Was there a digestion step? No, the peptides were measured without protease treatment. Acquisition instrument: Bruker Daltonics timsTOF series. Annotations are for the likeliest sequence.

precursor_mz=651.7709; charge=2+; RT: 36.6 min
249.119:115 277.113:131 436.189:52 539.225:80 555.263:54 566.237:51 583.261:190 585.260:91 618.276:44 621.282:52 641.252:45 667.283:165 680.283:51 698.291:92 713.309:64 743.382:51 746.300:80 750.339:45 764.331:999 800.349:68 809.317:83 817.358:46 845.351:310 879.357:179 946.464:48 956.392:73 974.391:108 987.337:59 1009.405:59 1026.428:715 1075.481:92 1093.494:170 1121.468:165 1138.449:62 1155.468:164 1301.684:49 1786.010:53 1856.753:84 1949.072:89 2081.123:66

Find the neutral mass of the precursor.
Result 1301.527 Da; calc: (m/z − 1.00728) × 2.

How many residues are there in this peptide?
It has 10 residues.

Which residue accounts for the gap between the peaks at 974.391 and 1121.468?
The gap is 147.077, which matches phenylalanine (F), residue mass 147.068.

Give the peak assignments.
667.283,y5
764.331,y6
879.357,y7
1026.428,y8
1155.468,y9
277.113,b2
539.225,b4
974.391,b8
1121.468,b9
1009.405,y8-NH3
1138.449,y9-NH3
956.392,b8-H2O
249.119,a2
436.189,internal PHSN
583.261,internal PHSNF

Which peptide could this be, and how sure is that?
- FEFDPHSNFY	near certain